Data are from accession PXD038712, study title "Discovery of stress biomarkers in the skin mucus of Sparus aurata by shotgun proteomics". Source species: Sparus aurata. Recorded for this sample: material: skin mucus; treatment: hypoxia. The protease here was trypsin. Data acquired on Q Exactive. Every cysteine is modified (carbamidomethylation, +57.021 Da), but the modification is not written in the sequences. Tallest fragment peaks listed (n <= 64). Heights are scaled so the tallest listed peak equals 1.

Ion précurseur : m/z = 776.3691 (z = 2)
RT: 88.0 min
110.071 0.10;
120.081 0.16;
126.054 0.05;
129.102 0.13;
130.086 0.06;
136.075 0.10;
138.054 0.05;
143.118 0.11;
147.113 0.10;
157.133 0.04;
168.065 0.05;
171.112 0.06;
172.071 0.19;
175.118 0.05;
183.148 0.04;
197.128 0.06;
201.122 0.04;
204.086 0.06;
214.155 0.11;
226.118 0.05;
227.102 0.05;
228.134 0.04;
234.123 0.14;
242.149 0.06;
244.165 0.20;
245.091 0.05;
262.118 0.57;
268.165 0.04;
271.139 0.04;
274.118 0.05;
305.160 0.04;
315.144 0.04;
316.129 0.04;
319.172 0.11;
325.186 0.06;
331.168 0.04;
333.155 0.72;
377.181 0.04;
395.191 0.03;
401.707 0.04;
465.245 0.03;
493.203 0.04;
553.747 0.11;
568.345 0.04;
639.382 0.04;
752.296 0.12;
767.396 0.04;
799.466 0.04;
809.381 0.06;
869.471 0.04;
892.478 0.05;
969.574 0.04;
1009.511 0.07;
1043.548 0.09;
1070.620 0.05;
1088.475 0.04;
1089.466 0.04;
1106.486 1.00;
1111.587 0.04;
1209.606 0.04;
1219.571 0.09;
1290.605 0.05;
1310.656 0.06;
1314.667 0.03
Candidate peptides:
- NFALPSGISACDSGR (90%)
Modifications: only the fixed ones
Formula: C64H102N20O23S
Monoisotopic mass: 1550.7147 Da
Share of listed intensity explained: 57%
Backbone bonds with an ion: 6 of 14
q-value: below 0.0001
Species: Sparus aurata
Neutral mass: 1550.724 Da
Stretches of unproven order: N1-F2, P5-I8, S9-D12, S13-G14
Peaks accounted for:
120.081: F immonium
143.118: internal GI-CO
171.112: internal GI
175.118: y1+
201.122: internal IS
234.123: a2+
245.091: b2-NH3+
262.118: b2+
305.160: a3+
315.144: b3-H2O+
316.129: b3-NH3+
319.172: y3+
333.155: b3+
553.747: y11++
752.296: y7+
1088.475: y11-H2O+
1089.466: y11-NH3+
1106.486: y11+
1219.571: y12+
1290.605: y13+
Likely co-fragmented peptide: QITSISIGSAEGFNK, 2+, precursor 776.40. Ions: y1+ 147.113, b2+ 242.149, y4+ 465.245, y8+ 809.381, y12+ 1209.606, y13+ 1310.656